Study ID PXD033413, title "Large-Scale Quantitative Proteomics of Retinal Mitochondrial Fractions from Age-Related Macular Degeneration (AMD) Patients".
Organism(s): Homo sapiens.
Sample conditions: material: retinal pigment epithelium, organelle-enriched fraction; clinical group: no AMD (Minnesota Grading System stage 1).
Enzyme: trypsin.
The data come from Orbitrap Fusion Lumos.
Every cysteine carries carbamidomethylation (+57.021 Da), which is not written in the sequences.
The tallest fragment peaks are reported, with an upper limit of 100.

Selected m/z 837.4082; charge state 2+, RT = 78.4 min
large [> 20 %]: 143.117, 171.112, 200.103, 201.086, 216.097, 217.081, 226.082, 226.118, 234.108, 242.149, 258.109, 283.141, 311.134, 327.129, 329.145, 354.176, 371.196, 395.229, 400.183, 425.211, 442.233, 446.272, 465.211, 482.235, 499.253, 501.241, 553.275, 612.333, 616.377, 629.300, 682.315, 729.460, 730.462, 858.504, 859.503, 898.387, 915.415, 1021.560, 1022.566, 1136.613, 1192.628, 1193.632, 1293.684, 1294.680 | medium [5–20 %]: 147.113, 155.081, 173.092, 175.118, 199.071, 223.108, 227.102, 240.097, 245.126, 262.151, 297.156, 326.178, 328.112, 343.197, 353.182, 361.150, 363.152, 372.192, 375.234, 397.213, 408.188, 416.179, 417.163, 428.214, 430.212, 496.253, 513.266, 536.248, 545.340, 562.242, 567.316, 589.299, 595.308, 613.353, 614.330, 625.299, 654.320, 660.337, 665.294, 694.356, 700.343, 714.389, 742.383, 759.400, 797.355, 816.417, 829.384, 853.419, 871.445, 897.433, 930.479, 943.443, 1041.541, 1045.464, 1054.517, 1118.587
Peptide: AVAEQLFGPQAQAENT
How sure: 99%
Modified residues: none
Molecular formula: C72H112N20O26
Calculated mass: 1672.8057 Da
Precursor mass error: -2.3 ppm
From protein: Retinaldehyde-binding protein 1 (RLBP1, P12271)
Observed mass: 1672.802 Da
Peptide ends: one end was not made by the enzyme
Order not shown by the fragments: A1-V2, P9-Q10, Q12-A13, N15-T16
Fragment matches: a2 at 143.12 | b2 at 171.11 | y2-H2O at 216.10 | y2-NH3 at 217.08 | y2 at 234.11 | b3 at 242.15 | GPQ internal at 283.14 | PQA internal at 297.16 | AEQ-H2O internal at 311.13 | AEQ internal at 329.15 | a4 at 343.20 | b4-H2O at 353.18 | GPQA internal at 354.18 | y3 at 363.15 | b4 at 371.20 | AQAE internal at 400.18 | y4-H2O at 416.18 | y4-NH3 at 417.16 | PQAQ internal at 425.21 | VAEQ internal at 428.21 | PQAQA internal at 496.25 | b5 at 499.25 | y5 at 562.24 | b6-NH3 at 595.31 | b6 at 612.33 | b7-NH3 at 742.38 | b7 at 759.40 | b8 at 816.42 | y9-NH3 at 898.39 | y9 at 915.42 | b10 at 1041.54 | y10-NH3 at 1045.46 | b13-H2O at 1293.68